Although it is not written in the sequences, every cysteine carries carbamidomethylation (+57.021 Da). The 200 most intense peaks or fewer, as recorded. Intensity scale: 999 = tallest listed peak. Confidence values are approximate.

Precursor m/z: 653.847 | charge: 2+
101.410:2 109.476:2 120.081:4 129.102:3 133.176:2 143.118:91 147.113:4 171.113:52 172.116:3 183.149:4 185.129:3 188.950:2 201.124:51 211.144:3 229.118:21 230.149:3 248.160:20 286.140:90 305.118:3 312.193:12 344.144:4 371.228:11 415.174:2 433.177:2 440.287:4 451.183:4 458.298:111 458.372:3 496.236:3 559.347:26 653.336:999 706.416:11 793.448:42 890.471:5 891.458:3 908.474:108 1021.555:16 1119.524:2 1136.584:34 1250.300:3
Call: GLDIDSFTPLTK (confidence 0.99)
Molecular formula: C59H95N13O20
Monoisotopic mass: 1305.6816 Da
Explained intensity: 41%
Backbone bonds with an ion: 9 of 11
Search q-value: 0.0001
Protein match: Glycogen synthase kinase 1 (BJF96_g6005, A0A2J8FG37)
Residues: 375-386
Species: Verticillium dahliae
Residues the ladder does not order: G1-L2, P9-L10
Marked peaks: imm(F) (120.081), y1-H2O (129.102), a2 (143.118), y1 (147.113), b2 (171.113), b2 M+1 (172.116), PL-CO internal (183.149), LD-CO internal (201.124), PL internal (211.144), LD internal (229.118), y2-H2O (230.149), y2 (248.160), b3 (286.140), TPL internal (312.193), DID internal (344.144), y4-H2O (440.287), DSFT internal (451.183), y4 (458.298), b5-H2O (496.236), y5 (559.347), y6 (706.416), y7 (793.448), y8-H2O (890.471), y8 (908.474), y9 (1021.555), y10 (1136.584)

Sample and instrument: Species sampled: Verticillium dahliae JR2. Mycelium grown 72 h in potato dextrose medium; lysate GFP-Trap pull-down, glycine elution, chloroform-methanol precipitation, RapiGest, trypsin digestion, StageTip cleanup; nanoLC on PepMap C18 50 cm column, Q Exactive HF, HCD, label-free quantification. Conditions of this sample: strain: JR2; material: mycelium; medium: potato dextrose medium; time: 72 h growth; extract: GFP-Trap affinity pull-down. The protease here was trypsin. MS used: Q Exactive HF. Note that fragments of known charge are reported as if singly charged.